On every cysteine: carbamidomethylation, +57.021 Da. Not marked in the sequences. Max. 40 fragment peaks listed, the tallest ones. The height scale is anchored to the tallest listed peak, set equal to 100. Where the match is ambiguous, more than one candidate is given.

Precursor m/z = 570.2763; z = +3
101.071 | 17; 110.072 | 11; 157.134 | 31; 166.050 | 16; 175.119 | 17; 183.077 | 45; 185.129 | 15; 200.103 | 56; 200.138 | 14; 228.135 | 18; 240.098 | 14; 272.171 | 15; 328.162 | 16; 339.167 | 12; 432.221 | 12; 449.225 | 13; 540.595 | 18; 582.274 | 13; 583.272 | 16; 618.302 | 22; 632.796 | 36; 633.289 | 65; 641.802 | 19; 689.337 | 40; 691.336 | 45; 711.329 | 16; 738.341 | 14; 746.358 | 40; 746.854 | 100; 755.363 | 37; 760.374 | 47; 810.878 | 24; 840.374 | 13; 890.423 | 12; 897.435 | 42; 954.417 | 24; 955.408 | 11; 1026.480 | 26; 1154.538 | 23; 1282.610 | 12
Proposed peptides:
* AQQVQQEHAAWQER [confident]
Mods: none; Calculated monoisotopic mass: 1707.8077 Da; Error: -0.4 ppm; Matched intensity: 76%; Backbone bonds with an ion: 11 of 13; Protein: Cell division protein ZapB (zapB, Q9KNP5); Protein's organism: Vibrio cholerae; Measured neutral mass: 1707.807 Da; Residues whose order the peaks leave open: A1-Q2, Q12-E13
Identified fragments: 175.119 is y1; 432.221 is y3; 618.302 is y4; 689.337 is y5; 760.374 is y6; 897.435 is y7; 449.225 is y7++; 1026.480 is y8; 1154.538 is y9; 641.802 is y10++; 691.336 is y11++; 755.363 is y12++; 200.103 is b2; 328.162 is b3; 632.796 is y10-H2O++; 633.289 is y10-NH3++; 746.358 is y12-H2O++; 746.854 is y12-NH3++; 810.878 is y13-NH3++; 183.077 is b2-NH3; 200.138 is int(QV-CO); 228.135 is int(QV); 101.071 is imm Q; 110.072 is imm H

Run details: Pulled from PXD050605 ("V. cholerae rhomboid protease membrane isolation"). Sample source (organism): Vibrio cholerae O1 biovar El Tor str. N16961. Cells lysed by French Press, membranes pelleted by ultracentrifugation, SDS-PAGE gel cut into 10 bands, in-gel trypsin digestion, nanoLC-MS/MS on Orbitrap Fusion Lumos, data-dependent acquisition. Digestion was done with trypsin. Instrument of acquisition: Orbitrap Fusion Lumos.